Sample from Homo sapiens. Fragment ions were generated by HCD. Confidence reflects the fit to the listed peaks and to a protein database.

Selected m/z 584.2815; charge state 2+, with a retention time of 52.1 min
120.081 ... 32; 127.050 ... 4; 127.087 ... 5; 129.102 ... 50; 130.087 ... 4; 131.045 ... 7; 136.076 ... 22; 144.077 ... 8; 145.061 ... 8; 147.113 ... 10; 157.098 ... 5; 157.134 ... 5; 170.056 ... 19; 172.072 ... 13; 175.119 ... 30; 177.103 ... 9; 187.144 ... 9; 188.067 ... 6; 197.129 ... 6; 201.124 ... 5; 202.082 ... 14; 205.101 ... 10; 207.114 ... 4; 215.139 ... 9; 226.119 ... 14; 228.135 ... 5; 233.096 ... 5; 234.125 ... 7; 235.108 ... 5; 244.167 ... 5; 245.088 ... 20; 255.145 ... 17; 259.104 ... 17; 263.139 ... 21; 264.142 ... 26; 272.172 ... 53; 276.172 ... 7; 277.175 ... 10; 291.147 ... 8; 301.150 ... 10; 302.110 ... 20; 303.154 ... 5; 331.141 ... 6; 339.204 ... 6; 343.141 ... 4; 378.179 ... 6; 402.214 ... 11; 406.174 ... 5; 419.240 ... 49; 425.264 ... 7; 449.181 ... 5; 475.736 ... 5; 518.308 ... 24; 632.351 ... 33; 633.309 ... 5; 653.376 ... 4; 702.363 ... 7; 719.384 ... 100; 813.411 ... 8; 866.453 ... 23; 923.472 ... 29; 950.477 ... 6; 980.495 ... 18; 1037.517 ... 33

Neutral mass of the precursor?
With 1.00728 as the proton mass, (m/z − 1.00728) × 2 = 1166.548 Da.

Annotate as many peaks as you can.
175.12 → y1+
272.17 → y2+
419.24 → y3+
518.31 → y4+
632.35 → y5+
719.38 → y6+
866.45 → y7+
923.47 → y8+
980.50 → y9+
1037.52 → y10+
131.05 → b1+
188.07 → b2+
245.09 → b3+
302.11 → b4+
449.18 → b5+
255.15 → y2-NH3+
402.21 → y3-NH3+
702.36 → y6-NH3+
170.06 → b2-H2O+
172.07 → internal GGG
202.08 → internal SN
207.11 → internal FS-CO
235.11 → internal FS
301.15 → internal SNV
406.17 → internal GFSN
120.08 → imm(F)

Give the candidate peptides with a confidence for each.
  (+43.01)-SGGGFSNVFPR: 0.99

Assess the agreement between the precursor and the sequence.
The theoretical m/z is 584.2807, which gives an error of +1.3 ppm.